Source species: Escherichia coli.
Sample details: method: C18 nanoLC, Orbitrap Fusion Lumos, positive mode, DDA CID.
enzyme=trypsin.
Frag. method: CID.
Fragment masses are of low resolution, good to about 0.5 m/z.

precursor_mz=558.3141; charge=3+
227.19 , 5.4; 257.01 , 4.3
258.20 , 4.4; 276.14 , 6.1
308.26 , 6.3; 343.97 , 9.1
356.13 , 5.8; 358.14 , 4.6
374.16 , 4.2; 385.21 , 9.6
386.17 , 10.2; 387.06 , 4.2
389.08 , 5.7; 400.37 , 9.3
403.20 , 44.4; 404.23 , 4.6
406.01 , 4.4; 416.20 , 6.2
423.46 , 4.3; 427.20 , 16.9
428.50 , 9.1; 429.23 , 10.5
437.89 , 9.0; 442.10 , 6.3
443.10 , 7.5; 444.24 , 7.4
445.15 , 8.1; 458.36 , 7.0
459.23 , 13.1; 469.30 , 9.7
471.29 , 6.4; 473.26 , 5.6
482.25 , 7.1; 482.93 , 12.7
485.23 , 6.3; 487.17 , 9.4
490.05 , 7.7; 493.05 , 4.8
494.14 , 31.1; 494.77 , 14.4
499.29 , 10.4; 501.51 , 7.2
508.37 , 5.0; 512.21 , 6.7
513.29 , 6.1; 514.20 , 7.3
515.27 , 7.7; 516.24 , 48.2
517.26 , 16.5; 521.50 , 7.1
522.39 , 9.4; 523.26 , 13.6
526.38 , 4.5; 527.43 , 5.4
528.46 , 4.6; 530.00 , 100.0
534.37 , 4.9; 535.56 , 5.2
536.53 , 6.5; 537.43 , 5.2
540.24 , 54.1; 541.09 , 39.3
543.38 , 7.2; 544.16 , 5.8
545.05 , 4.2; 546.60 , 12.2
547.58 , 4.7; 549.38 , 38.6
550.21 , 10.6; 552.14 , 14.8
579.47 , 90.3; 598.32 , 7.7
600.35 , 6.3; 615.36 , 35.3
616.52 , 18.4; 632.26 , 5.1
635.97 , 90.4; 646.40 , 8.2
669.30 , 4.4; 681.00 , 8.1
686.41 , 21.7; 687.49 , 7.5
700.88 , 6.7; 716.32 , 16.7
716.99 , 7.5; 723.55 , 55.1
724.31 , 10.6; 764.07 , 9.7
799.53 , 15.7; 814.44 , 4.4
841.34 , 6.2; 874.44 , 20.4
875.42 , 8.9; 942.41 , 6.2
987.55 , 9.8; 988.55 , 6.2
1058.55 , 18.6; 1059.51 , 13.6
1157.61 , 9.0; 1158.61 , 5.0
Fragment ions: 343.97 (y6^2), 385.21 (y3-18), 386.17 (y3-17), 400.37 (y7^2), 403.20 (y3), 404.23 (y3+i), 437.89 (b9^2), 494.14 (b10^2), 499.29 (y4-17), 516.24 (y4), 517.26 (y4+i), 530.00 (b11^2), 579.47 (b12^2), 598.32 (y5-17), 615.36 (y5), 635.97 (b13^2), 681.00 (y12^2), 686.41 (y6), 687.49 (y6+i), 716.32 (y13^2), 764.07 (b15^2 or y14-18^2), 799.53 (y7), 874.44 (b9), 875.42 (b9+i), 987.55 (b10), 988.55 (b10+i), 1058.55 (b11), 1059.51 (b11+i), 1157.61 (b12), 1158.61 (b12+i)
Proposed peptides:
* AGIAEIM[+15.9949]TALAVLQQK (confidence 99%)
Molecular formula: C73H129N19O23S
Explained intensity: 51%
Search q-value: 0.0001
Order taken from the database: A1-I3, E5-A9, Q14-K16